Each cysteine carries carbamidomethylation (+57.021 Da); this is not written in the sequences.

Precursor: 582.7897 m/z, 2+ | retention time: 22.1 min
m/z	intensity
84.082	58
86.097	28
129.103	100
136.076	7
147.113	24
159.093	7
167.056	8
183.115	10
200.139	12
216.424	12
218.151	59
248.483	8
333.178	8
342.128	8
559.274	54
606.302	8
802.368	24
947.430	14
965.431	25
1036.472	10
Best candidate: KAYGWPEDAK
Certainty: 99%
Modifications: none
Calculated monoisotopic mass: 1163.5611 Da
Mass error: +3.2 ppm
Share of listed intensity explained: 88%
Order taken from the database: G4-W5, P6-E7
Ions assigned: y1-H2O = 129.103, y2 = 218.151, K-NH3 immonium = 84.082, y5 = 559.274, y8 = 965.431, y7 = 802.368, y1 = 147.113, b8 = 947.430, b2 = 200.139, y9 = 1036.472, b2-NH3 = 183.115, internal PED = 342.128, b5 = 606.302, y3 = 333.178, Y immonium = 136.076, W immonium = 159.093

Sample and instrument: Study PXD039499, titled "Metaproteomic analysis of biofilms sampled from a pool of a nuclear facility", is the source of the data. Biofilms were scraped from the walls of a nuclear facility storage pool at four locations. Each sample was analysed once by metaproteomics to identify taxa and compare the functions of the two main genera. Recorded for this sample: organism: biofilm bacterial community (Sphingomonas, Caulobacter, Acidovorax); material: biofilm scraped from pool wall; setting: storage pool for radioactive materials in a nuclear facility. Digested with trypsin. These spectra were measured on Q Exactive HF.